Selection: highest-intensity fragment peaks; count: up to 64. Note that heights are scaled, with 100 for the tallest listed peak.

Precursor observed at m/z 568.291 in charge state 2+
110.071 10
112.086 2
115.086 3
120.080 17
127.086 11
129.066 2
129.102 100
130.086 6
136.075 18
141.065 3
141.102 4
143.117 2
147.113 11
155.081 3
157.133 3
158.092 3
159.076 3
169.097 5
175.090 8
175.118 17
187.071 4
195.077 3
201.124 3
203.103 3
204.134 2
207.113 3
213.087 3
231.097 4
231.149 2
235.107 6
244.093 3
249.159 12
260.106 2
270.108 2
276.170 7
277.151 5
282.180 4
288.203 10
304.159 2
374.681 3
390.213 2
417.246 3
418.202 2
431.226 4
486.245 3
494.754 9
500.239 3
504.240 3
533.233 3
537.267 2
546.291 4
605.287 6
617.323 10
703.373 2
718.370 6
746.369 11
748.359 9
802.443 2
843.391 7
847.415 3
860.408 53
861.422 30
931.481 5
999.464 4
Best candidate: FKNEAEEIR
Estimated confidence: firm, 99%
Lower-ranked matches: none found
PTMs: none
Molecular formula: C49H78N14O17
Explained intensity: 32%
Bonds covered: 8 of 8
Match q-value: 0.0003
Residues whose order the peaks leave open: none
Marked peaks:
y(1): 175.118
y(2): 288.203
y(3): 417.246
y(4): 546.291
y(5): 617.323
y(6): 746.369
y(7): 860.408
y(8)^2: 494.754
b(2): 276.170
b(3): 390.213
y(1)-17: 158.092
y(7)-17: 843.391
y(8)-17^2: 486.245
immonium R-17: 112.086
immonium F: 120.080
Likely co-fragmented peptide: GETELTAEER, 2+, precursor 567.77. Ions: b(2) 187.071, y(2) 304.159, y(4) 504.240, y(5) 605.287, y(6) 718.370, y(7) 847.415

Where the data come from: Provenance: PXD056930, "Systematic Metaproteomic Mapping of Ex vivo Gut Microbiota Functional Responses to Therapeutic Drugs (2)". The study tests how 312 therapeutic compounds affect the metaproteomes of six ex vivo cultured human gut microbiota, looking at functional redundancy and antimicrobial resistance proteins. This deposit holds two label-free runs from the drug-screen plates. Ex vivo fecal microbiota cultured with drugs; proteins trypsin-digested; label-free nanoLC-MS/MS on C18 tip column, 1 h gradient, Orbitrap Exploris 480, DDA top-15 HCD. Digestion was done with trypsin. The measurements used Orbitrap Exploris 480 as the mass spectrometer and HCD for fragmentation.